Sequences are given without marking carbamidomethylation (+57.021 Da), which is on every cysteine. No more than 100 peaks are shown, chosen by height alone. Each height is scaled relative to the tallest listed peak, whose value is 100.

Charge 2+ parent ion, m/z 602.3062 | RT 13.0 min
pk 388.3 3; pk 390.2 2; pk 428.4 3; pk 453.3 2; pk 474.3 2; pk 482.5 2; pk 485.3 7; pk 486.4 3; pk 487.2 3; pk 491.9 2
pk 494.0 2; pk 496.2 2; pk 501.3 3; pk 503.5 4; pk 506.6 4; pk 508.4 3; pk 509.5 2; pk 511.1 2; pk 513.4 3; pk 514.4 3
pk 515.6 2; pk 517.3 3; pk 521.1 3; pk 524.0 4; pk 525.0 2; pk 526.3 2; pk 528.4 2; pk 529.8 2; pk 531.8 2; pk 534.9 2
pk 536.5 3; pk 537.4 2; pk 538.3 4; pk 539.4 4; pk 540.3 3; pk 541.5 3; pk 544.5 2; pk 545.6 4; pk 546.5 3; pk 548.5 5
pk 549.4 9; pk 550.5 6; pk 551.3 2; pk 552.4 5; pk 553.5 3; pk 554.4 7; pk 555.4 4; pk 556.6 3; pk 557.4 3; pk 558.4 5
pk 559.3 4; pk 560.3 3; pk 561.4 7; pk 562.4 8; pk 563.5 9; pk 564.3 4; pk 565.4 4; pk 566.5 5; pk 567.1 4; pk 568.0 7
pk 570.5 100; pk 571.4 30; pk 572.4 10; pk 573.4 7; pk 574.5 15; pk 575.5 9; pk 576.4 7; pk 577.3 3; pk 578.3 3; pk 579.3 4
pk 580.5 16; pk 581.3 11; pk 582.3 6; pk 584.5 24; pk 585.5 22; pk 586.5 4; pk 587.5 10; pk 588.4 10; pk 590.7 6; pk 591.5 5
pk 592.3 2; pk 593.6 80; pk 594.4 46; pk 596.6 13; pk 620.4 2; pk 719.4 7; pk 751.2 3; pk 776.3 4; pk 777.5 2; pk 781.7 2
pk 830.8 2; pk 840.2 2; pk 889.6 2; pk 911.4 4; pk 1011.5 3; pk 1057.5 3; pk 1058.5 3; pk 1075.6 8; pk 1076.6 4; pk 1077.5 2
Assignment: KGELGM(+15.99)SPPGSK
Match probability: 0.80
Lower-ranked matches: none of these - 0.20
Precursor neutral mass: 1202.598 Da
Fragment assignments: y4+ = 388.3; b4+ = 428.4; parent-H2O++ = 593.6; y11-NH3+ = 1058.5; y11+ = 1075.6; y11+ 13C = 1076.6

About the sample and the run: Conditions of this sample: run type: standard; material: synthetic tryptic peptide pool. Instrument used: Orbitrap Fusion ETD. Fragmentation used: CID. Expect fragment mass errors of up to 0.5 m/z. Material: synthetic peptides.